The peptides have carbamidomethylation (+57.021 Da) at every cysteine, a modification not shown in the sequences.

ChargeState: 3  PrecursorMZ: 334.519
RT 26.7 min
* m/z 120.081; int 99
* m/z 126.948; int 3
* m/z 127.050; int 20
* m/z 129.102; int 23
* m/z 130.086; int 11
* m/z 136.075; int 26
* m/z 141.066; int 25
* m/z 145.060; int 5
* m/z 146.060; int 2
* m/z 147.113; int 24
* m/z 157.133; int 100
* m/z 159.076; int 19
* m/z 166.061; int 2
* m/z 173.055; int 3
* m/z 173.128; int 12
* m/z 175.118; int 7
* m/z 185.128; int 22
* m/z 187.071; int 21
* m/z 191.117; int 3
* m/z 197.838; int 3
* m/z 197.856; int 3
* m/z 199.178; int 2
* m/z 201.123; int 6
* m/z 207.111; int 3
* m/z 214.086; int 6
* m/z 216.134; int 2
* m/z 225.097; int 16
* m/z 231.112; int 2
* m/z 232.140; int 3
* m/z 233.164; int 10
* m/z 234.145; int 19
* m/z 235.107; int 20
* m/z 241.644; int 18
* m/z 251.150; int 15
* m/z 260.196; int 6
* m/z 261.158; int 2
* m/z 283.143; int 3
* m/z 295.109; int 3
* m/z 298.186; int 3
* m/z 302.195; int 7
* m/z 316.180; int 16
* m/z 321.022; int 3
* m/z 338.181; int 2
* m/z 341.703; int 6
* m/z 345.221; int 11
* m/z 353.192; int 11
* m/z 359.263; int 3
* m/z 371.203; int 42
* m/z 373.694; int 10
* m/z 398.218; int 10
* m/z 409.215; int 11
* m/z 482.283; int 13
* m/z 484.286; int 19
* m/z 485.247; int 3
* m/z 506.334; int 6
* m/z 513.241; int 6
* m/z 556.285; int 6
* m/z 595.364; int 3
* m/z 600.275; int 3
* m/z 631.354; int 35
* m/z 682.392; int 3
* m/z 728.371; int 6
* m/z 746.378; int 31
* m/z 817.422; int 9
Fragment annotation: 120.081 imm F, 129.102 y1-18, 130.086 y1-17, 147.113 y1, 157.133 a2, 159.076 internal AD-28, 185.128 b2, 187.071 internal AD, 216.134 y2-18, 225.097 internal HS, 233.164 internal FI-28, 234.145 y2, 251.150 internal IH, 261.158 internal FI, 316.180 y5^2, 338.181 internal IHS, 353.192 y3-18, 371.203 y3, 373.694 y6^2, 398.218 internal FIH, 409.215 y7^2, 484.286 y4, 485.247 internal FIHS, 513.241 internal DFIH, 631.354 b6, 728.371 y6-18, 746.378 y6, 817.422 y7
Candidates, best first: {"ALADFIHSK": "very high, 99%"}
Monoisotopic mass: 1000.5342 Da; Backbone bonds with an ion: 7 of 8; Precursor neutral mass: 1000.535 Da

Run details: Digestion of the proteins employed trypsin. The fragments were produced by HCD.